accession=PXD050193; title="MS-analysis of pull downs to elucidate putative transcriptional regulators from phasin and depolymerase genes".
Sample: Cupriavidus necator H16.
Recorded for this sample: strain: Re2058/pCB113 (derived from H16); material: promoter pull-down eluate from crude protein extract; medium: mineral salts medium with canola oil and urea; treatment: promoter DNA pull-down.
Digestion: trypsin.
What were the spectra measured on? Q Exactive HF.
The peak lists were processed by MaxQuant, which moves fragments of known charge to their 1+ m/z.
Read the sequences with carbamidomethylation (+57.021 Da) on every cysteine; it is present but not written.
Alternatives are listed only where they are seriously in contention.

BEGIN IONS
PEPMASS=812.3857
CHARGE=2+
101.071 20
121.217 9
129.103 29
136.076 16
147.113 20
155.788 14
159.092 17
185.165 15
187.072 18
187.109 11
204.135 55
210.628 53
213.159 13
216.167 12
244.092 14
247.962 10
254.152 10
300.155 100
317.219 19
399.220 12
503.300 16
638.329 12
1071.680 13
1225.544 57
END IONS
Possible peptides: {"ADIVSDQYNDWLGK": 0.99}
Modifications: none
Formula: C72H106N18O25
Monoisotopic mass: 1622.7577 Da
Error: -0.5 ppm
Explained intensity: 76%
Backbone bonds with an ion: 7 of 13
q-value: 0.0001
Neutral mass: 1622.757 Da
Marked peaks:
b3	300.155
y10	1225.544
y2	204.135
y1-18	129.103
imm Q	101.071
y1	147.113
y3	317.219
b2	187.072
imm W	159.092
imm Y	136.076
y4	503.300
internal IV-28	185.165
internal DQ	244.092
internal IV	213.159
b4	399.220
y2-17	187.109